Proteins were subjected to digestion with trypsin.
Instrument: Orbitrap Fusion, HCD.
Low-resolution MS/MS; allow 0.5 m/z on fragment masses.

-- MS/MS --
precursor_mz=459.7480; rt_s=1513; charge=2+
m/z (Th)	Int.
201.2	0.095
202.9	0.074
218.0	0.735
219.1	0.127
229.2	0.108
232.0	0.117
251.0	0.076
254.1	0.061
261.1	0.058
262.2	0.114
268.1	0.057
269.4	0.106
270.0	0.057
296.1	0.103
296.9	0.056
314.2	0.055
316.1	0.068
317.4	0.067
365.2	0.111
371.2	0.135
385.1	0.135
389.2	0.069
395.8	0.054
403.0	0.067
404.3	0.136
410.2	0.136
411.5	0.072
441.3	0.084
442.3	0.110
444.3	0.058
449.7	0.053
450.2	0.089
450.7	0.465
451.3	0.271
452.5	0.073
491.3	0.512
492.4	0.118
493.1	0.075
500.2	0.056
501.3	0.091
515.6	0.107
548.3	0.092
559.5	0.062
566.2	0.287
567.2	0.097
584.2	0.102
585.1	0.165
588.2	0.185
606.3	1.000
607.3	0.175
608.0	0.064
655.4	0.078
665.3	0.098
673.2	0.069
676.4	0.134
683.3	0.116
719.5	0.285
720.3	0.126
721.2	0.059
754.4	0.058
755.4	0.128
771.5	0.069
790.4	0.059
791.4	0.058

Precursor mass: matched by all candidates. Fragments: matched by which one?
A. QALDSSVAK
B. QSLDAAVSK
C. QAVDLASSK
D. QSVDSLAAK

A
Matched b and y fragment ions: 10 for A, 7 for B, 3 for C and 4 for D.

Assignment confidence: 99%
Fragment matches: 201.2 -> y2-NH3, 218.0 -> y2, 296.1 -> b3-NH3, 395.8 -> y8 2+, 404.3 -> y4, 410.2 -> b4-H2O, 450.7 -> precursor-H2O 2+, 491.3 -> y5, 492.4 -> y5 iso1, 606.3 -> y6, 607.3 -> y6 iso1, 683.3 -> b7-H2O, 719.5 -> y7, 720.3 -> y7 iso1, 754.4 -> b8-H2O, 755.4 -> b8-NH3, 790.4 -> y8